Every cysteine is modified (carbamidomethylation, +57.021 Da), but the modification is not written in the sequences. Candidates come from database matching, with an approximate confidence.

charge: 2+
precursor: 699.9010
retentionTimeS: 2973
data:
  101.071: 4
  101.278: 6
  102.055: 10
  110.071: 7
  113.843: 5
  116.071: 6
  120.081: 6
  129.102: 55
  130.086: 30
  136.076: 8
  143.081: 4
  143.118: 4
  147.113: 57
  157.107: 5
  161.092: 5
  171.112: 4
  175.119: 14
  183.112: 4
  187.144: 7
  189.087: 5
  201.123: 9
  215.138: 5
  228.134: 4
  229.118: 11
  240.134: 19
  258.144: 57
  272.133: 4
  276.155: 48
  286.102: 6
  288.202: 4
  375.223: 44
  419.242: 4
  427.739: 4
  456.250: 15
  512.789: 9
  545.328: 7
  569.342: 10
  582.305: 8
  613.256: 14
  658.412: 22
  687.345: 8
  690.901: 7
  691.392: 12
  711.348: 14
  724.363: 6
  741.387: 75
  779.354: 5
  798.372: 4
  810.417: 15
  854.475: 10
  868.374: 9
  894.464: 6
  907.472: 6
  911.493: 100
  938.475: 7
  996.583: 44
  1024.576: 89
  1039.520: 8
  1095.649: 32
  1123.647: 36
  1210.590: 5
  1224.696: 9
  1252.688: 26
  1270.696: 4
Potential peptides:
1. RVIAEGDLGIVEK | near certain
Modifications: none | Calculated monoisotopic mass: 1397.7878 Da | Precursor error: -0.3 ppm | Explained intensity: 78% | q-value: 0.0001 | Protein match: 3'(2'),5'-bisphosphate nucleotidase 1 (BPNT1, O95861) | Position in protein: 28-40 | Measured neutral mass: 1397.787 Da
Peak labels: 102.055: immonium E, 129.102: y1-H2O, 130.086: y1-NH3, 143.118: internal LG-CO, 147.113: y1, 171.112: internal LG, 201.123: internal DL-CO, 229.118: internal DL, 258.144: y2-H2O, 276.155: y2, 375.223: y3, 427.739: b8 2+, 456.250: b9 2+, 512.789: b10 2+, 545.328: y5, 569.342: b5, 658.412: y6, 690.901: parent-H2O 2+, 691.392: parent-NH3 2+, 724.363: b7-NH3, 741.387: b7, 854.475: b8, 894.464: b9-NH3, 911.493: b9, 996.583: a10, 1024.576: b10, 1095.649: a11, 1123.647: b11, 1224.696: a12, 1252.688: b12

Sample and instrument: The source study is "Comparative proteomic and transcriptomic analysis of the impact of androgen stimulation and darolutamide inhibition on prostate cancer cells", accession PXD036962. The origin of the sample is Homo sapiens. VCaP cells lysed in 5% SDS, trypsin digestion (S-trap), high-pH reverse phase fractionation into 6 fractions, 2 h nanoLC-MS/MS on Q Exactive Plus, label-free quantification with MaxQuant. Sample details: strain: VCaP; material: prostate cancer cell line. Digestion was done with trypsin. MS2 spectra: HCD, acquired on Q Exactive Plus.